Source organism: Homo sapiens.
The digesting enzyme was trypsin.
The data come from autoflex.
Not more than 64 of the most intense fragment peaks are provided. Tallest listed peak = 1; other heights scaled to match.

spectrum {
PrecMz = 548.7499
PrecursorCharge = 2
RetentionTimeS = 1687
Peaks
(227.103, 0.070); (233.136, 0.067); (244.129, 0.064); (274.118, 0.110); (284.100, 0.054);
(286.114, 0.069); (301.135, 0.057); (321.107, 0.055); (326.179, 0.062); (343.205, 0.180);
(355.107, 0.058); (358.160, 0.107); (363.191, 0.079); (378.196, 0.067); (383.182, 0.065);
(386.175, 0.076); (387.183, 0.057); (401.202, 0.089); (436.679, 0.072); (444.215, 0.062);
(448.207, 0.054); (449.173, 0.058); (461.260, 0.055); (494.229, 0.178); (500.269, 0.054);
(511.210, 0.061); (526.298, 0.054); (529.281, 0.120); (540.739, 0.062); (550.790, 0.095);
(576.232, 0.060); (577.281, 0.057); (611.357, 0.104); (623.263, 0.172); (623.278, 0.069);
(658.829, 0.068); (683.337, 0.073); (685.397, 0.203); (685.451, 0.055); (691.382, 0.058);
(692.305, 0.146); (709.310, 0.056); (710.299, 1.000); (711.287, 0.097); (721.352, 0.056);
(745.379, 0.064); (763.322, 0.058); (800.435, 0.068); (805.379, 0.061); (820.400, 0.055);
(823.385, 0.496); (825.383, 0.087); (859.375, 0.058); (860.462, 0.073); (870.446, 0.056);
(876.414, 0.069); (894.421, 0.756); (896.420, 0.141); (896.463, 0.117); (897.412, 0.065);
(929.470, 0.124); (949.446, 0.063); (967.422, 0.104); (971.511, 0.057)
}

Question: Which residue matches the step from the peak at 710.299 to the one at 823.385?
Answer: Delta = 113.086; match: leucine or isoleucine (L/I) (residue mass 113.084).

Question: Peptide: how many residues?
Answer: Peptide length = 10 residues.

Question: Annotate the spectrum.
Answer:
363.19	y3 +TDK
494.23	y4 +M
623.26	y5 +E
710.30	y6 +S
823.39	y7 +I
894.42	y8 +A
274.12	b3 +AMA
244.13	y2-H2O
692.31	y6-H2O
805.38	y7-H2O
876.41	y8-H2O
401.20	AISE internal

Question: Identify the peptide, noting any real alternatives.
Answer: {"AMAISEMTDK": "99%"}